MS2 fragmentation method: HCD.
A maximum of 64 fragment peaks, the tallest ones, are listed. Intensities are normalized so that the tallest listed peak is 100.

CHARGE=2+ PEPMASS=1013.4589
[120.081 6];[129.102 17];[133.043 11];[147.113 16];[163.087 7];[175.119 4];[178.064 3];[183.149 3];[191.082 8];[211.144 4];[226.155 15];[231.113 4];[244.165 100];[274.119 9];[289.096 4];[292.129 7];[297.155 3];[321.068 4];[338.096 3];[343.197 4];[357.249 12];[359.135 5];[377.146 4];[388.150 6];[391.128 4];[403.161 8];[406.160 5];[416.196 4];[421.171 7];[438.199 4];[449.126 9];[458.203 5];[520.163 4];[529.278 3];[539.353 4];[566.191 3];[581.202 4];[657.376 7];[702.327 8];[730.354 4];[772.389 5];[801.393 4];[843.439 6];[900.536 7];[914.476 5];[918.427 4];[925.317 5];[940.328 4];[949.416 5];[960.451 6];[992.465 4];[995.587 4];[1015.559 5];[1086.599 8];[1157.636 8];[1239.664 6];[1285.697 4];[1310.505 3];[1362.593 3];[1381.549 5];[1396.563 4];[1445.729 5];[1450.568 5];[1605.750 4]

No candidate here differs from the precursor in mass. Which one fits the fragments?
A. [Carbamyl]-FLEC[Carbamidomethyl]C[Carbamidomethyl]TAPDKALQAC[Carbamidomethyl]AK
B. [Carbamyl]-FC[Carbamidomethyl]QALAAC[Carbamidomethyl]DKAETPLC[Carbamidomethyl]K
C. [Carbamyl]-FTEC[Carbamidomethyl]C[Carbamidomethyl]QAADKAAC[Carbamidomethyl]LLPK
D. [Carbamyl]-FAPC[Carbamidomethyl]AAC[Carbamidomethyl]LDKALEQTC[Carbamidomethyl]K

The answer is C.

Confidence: 0.99
Fragment assignments: 120.081: imm F; 129.102: y1-H2O; 133.043: imm C(cam); 147.113: y1; 163.087: a1; 183.149: internal LP-CO; 191.082: b1; 211.144: internal LP; 226.155: y2-H2O; 244.165: y2; 274.119: b2-H2O; 289.096: internal C[Carbamidomethyl]Q; 292.129: b2; 321.068: internal C[Carbamidomethyl]C[Carbamidomethyl]; 357.249: y3; 391.128: internal TEC[Carbamidomethyl]; 403.161: b3-H2O; 416.196: internal AAC[Carbamidomethyl]L; 421.171: b3; 449.126: internal C[Carbamidomethyl]C[Carbamidomethyl]Q; 520.163: internal C[Carbamidomethyl]C[Carbamidomethyl]QA; 581.202: b4; 900.536: y8; 918.427: y16²⁺; 940.328: b7; 1015.559: y9; 1086.599: y10; 1157.636: y11; 1285.697: y12; 1396.563: b12; 1445.729: y13; 1605.750: y14